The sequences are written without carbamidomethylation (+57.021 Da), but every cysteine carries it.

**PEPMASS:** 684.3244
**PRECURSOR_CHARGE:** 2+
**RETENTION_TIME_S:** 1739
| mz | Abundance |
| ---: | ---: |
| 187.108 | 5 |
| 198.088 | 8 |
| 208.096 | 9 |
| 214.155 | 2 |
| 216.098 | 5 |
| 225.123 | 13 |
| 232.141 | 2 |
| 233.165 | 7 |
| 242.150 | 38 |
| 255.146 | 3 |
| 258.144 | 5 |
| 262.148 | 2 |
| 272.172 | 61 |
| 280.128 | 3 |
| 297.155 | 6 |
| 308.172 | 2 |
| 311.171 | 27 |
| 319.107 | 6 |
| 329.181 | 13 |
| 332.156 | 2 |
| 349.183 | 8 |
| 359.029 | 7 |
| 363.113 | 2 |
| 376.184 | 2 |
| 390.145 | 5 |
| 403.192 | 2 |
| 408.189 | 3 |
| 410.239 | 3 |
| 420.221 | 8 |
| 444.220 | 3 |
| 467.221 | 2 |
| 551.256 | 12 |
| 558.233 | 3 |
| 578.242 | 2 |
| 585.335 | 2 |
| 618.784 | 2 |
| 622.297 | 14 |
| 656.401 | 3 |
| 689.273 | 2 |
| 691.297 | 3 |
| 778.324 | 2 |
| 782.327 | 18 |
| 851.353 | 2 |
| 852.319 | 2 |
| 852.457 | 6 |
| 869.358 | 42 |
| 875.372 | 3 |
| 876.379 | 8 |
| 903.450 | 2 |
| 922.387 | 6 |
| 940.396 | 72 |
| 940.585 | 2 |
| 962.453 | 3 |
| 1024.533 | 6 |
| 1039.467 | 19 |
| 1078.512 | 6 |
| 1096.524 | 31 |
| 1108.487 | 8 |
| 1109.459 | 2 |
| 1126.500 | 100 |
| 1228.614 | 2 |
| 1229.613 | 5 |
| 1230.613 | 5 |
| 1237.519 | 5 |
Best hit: LQSVASCAMASSR
Match confidence: 99%
PTMs: only the fixed ones | Elemental formula: C53H94N18O20S2 | Calculated mass: 1366.6333 Da | Precursor mass error: +0.7 ppm | Source protein: Glyceraldehyde-3-phosphate dehydrogenase-like protein (LMXM_34_4750, E9B703) | Residues: 206-218 | Species: Leishmania mexicana | Residues whose order the peaks leave open: L1-Q2, S12-R13
Peak identities: 187.108 int. SV, 198.088 int. QS-H2O, 214.155 a2, 216.098 int. QS, 225.123 b2-NH3, 242.150 b2, 258.144 int. SVA, 262.148 y2, 311.171 b3-H2O, 319.107 int. ASC, 329.181 b3, 332.156 y3-NH3, 349.183 y3, 363.113 int. CAM, 390.145 int. ASCA, 403.192 y4-NH3, 410.239 b4-H2O, 420.221 y4, 551.256 y5, 618.784 y12-H2O++, 622.297 y6, 782.327 y7, 851.353 y8-H2O, 852.319 y8-NH3, 869.358 y8, 922.387 y9-H2O, 940.396 y9, 1039.467 y10, 1108.487 y11-H2O, 1109.459 y11-NH3, 1126.500 y11, 1237.519 y12-NH3

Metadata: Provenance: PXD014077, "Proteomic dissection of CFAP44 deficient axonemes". This sample is of Leishmania mexicana MHOM/GT/2001/U1103 origin. Conditions of this sample: strain: MHOM/GT/2001/U1103 Cas9 T7; material: flagellar skeletons (axonemes) of promastigotes; genotype: parental (Cas9 T7); extract: detergent- and salt-insoluble flagellar skeleton fraction. Proteolysis: trypsin. Measured on Q Exactive (HCD).